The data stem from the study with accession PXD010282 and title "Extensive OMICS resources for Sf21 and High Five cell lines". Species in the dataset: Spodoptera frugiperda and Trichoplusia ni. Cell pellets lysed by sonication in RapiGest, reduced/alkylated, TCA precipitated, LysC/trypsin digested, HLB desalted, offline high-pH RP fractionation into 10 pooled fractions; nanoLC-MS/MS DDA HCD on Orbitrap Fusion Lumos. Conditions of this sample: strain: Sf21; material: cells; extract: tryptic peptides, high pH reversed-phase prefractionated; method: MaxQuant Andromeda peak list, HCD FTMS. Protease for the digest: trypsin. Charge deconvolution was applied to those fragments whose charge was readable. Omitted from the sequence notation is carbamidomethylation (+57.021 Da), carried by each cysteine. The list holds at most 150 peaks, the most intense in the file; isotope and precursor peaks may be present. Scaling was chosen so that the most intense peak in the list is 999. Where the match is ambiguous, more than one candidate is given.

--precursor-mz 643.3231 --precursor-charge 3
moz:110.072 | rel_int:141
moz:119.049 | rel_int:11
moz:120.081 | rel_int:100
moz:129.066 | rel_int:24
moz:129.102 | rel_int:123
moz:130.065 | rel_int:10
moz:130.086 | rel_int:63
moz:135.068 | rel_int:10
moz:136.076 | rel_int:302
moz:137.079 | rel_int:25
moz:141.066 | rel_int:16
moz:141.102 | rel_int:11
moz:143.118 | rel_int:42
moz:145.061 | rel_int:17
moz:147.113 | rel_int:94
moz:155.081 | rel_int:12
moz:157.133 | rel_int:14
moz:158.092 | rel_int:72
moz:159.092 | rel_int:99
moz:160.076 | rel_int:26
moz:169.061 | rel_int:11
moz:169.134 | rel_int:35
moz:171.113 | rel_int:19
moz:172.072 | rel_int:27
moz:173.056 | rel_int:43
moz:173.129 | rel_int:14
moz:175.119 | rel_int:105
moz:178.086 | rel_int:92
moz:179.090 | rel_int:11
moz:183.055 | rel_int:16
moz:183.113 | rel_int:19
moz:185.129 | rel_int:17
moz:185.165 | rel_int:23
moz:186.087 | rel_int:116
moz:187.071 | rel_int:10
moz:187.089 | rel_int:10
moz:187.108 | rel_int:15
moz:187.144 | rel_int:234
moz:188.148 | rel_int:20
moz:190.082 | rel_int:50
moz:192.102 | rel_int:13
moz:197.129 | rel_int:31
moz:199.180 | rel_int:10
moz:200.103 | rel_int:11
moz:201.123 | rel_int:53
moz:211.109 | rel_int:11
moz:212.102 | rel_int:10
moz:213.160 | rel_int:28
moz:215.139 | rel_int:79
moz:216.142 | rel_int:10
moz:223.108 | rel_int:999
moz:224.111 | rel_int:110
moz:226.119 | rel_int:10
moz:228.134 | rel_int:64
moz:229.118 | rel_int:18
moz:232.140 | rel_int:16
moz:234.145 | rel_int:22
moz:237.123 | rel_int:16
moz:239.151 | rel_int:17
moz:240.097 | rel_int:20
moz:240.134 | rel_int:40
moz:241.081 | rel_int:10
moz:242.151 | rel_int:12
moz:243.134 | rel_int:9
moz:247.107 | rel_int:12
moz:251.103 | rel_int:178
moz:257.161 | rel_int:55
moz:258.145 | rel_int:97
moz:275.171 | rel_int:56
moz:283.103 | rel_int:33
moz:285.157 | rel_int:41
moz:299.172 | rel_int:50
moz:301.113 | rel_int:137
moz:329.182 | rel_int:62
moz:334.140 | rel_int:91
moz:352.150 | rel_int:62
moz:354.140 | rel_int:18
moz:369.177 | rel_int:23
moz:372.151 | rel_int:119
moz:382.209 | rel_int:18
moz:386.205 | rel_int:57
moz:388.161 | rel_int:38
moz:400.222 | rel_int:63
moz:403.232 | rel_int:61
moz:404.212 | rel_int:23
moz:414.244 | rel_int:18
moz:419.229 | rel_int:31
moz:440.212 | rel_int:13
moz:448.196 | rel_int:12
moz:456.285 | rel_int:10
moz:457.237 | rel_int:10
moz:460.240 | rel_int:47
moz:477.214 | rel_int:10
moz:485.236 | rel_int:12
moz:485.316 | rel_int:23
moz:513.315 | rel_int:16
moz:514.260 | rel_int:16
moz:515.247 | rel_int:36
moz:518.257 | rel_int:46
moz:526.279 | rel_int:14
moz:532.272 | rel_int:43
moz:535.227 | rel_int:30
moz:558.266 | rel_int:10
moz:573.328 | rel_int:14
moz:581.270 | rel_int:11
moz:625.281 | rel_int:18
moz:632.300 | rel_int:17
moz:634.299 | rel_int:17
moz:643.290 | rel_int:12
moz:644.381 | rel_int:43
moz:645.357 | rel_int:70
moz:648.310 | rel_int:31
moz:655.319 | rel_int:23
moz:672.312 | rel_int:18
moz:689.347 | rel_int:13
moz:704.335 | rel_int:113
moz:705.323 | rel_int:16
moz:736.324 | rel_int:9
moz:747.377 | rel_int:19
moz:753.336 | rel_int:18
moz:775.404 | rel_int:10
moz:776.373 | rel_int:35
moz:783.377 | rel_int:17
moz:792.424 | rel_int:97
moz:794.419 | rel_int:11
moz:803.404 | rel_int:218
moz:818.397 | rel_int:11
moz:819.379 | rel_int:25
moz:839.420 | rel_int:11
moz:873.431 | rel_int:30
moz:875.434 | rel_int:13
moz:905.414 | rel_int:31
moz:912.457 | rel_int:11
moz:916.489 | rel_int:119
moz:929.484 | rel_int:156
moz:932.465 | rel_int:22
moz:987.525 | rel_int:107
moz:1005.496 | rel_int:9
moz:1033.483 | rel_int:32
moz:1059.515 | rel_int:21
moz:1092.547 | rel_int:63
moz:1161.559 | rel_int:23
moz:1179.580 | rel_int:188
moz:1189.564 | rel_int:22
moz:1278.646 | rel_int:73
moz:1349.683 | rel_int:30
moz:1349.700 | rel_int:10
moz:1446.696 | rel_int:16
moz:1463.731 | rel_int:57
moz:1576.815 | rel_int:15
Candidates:
1) SYTLNAVSYHFLQEQK | secure
Mods: none
Monoisotopic mass: 1926.9476 Da
Precursor error: -0.1 ppm
Intensity explained: 62%
Bond coverage: 14 of 15
Neutral mass: 1926.947 Da
Residues the ladder does not order: S1-Y2
Explained peaks:
- Imm-H, 110.07
- Imm-F, 120.08
- y1-H2O, 129.10
- y1-NH3, 130.09
- Imm-Y, 136.08
- Imm-Y 13C, 137.08
- AV-CO internal, 143.12
- y1, 147.11
- NA-CO internal, 158.09
- AV internal, 171.11
- NA internal, 186.09
- NA internal 13C, 187.09
- VS internal, 187.11
- TL-CO internal, 187.14
- TL-CO internal 13C, 188.15
- TL-H2O internal, 197.13
- TL internal, 215.14
- TL internal 13C, 216.14
- a2, 223.11
- a2 13C, 224.11
- LN internal, 228.13
- LQ internal, 242.15
- b2, 251.10
- y2-H2O, 257.16
- y2-NH3, 258.15
- y2, 275.17
- NAV internal, 285.16
- LNA internal, 299.17
- TLN internal, 329.18
- b3-H2O, 334.14
- b3, 352.15
- y3-H2O, 386.21
- SYH internal, 388.16
- TLNA internal, 400.22
- y3, 404.21
- YHF internal, 448.20
- y4-H2O, 514.26
- y4-NH3, 515.25
- FLQE internal, 518.26
- y13+++, 526.28
- y4, 532.27
- SYHF internal, 535.23
- b6-H2O, 632.30
- y5, 645.36
- y6-NH3, 775.40
- y6, 792.42
- b8-H2O, 818.40
- y7-NH3, 912.46
- y7, 929.48
- y8, 1092.55
- y9-H2O, 1161.56
- y9, 1179.58
- y10, 1278.65
- y11, 1349.68
- y12-NH3, 1446.70
- y12, 1463.73
- y13, 1576.82